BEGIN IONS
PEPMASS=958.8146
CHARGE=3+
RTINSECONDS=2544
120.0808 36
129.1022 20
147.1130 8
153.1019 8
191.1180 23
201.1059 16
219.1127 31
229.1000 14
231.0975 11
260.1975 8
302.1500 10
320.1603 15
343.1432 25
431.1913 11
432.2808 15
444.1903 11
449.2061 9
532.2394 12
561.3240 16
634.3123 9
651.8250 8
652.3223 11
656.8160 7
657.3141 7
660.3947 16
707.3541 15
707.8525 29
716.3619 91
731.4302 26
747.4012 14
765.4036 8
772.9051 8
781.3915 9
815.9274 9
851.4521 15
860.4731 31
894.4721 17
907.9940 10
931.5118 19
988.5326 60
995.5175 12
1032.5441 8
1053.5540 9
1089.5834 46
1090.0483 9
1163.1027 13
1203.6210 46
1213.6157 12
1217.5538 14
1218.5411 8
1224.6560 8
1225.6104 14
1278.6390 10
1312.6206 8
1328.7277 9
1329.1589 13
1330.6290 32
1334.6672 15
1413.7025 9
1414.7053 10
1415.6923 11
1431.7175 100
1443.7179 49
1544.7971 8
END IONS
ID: FATETFNYDKLLPMNTGAEAVETALK (confident)
Theoretical neutral mass: 2873.4157 Da | Matched intensity: 81% | Cleavages seen: 20 of 25 | Organism: Cellulophaga lytica
Explained peaks: 147.11 [y1], 260.20 [y2], 432.28 [y4], 561.32 [y5], 660.39 [y6], 731.43 [y7], 860.47 [y8], 931.51 [y9], 988.53 [y10], 1089.58 [y11], 1203.62 [y12], 1334.67 [y13], 1431.72 [y14], 716.36 [y14²⁺], 1544.80 [y15], 772.91 [y15²⁺], 1032.54 [y19²⁺], 1163.10 [y21²⁺], 1213.62 [y22²⁺], 219.11 [b2], 320.16 [b3], 449.21 [b4], 1217.55 [b10], 1330.63 [b11], 1443.72 [b12], 129.10 [y1-H2O], 1413.70 [y14-H2O], 1414.71 [y14-NH3], 707.35 [y14-H2O²⁺], 707.85 [y14-NH3²⁺], 201.11 [b2-H2O], 302.15 [b3-H2O], 431.19 [b4-H2O], 532.24 [b5-H2O], 1312.62 [b11-H2O], 656.82 [b11-H2O²⁺], 657.31 [b11-NH3²⁺], 191.12 [a2], 229.10 [int. PM], 231.10 [int. TE], 343.14 [int. PMN], 444.19 [int. PMNT], 120.08 [imm(F)]

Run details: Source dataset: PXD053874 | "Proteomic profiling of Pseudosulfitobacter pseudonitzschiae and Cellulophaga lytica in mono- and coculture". The study's record names Cellulophaga lytica and Pseudosulfitobacter pseudonitzschiae. Sample conditions: material: cells from agar colonies; medium: RMAR agar (1.2% agar). The proteins were cleaved with trypsin. For these measurements the instrument was Orbitrap Exploris 480 and fragmentation was done by HCD.